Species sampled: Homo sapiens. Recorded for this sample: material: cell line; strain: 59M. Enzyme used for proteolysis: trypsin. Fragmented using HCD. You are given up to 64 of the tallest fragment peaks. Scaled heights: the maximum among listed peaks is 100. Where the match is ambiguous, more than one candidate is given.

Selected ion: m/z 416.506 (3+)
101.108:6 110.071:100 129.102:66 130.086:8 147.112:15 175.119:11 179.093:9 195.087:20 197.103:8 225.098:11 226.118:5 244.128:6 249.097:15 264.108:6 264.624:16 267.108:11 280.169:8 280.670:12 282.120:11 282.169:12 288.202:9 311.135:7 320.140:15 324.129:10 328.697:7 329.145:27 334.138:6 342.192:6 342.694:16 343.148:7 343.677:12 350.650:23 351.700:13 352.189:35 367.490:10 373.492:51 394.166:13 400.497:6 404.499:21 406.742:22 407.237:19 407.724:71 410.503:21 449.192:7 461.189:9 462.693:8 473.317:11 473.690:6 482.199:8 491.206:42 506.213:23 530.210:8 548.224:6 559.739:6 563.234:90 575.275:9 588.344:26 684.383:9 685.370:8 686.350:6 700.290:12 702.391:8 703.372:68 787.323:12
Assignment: [Acetyl]-SHGHSHGGGGC[Carbamidomethyl]R (0.99)
Modified residues: acetylation on the N-terminus and carbamidomethylation on C11
Molecular formula: C47H70N22O17S
Theoretical neutral mass: 1246.5010 Da
Bond coverage: 9 of 11
Measured neutral mass: 1246.496 Da
Peak annotations: 175.12: y1+ | 449.19: y4+ | 225.10: y4++ | 506.21: y5+ | 563.23: y6+ | 282.12: y6++ | 700.29: y7+ | 350.65: y7++ | 787.32: y8+ | 394.17: y8++ | 462.69: y9++ | 491.21: y10++ | 559.74: y11++ | 373.49: y11+++ | 267.11: b2+ | 324.13: b3+ | 461.19: b4+ | 548.22: b5+ | 482.20: y10-H2O++ | 249.10: b2-H2O+ | 530.21: b5-H2O+ | 334.14: b6-H2O++ | 410.50: parent-H2O+++ | 195.09: int(HG) | 110.07: imm H